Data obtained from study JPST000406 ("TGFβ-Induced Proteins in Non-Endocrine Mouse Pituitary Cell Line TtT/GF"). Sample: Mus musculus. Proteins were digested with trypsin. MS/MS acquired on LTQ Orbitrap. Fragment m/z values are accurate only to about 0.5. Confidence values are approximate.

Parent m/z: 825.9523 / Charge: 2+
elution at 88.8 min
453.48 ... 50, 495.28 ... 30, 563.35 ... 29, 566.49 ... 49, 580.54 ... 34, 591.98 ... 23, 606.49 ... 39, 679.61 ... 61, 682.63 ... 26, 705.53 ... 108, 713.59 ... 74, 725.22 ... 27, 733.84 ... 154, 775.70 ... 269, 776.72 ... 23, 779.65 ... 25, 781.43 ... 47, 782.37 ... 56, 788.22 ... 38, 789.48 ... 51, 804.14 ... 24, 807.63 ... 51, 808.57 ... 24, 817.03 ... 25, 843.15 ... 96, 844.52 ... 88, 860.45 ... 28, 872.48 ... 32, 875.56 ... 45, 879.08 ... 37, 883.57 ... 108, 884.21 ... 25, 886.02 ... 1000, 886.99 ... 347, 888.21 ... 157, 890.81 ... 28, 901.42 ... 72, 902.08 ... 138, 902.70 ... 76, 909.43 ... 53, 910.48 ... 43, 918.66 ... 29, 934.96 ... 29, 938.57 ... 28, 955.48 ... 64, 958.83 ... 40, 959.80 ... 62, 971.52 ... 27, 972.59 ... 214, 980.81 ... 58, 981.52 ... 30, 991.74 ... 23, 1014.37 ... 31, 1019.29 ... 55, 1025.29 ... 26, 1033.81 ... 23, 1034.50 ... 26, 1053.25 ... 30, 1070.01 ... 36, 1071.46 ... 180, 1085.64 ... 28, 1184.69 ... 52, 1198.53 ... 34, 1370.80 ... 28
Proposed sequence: LAGPQLVQMFIGDGAK(+6.02)
Chance of being right: 99%
Modifications: a heavy SILAC label on K16
Chemical formula: C68[13C]6H121N19O21S
Monoisotopic mass: 1649.8906 Da
Precursor mass error: -0.4 ppm
Explained intensity: 28%
Cleavages seen: 10 of 15
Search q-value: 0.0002
Fragment assignments: y9 = 972.59 | y10 = 1071.46 | y14^2 = 733.84 | y13^2 = 705.53 | y8 = 844.52 | y7 = 713.59 | y9-NH3 = 955.48 | b7 = 679.61 | y11 = 1184.69 | b8 = 807.63 | b8-H2O = 789.48 | y5 = 453.48 | y6 = 566.49 | b6 = 580.54 | b6-NH3 = 563.35 | b9 = 938.57 | b10 = 1085.64 | b13 = 1370.80 | b8+i = 808.57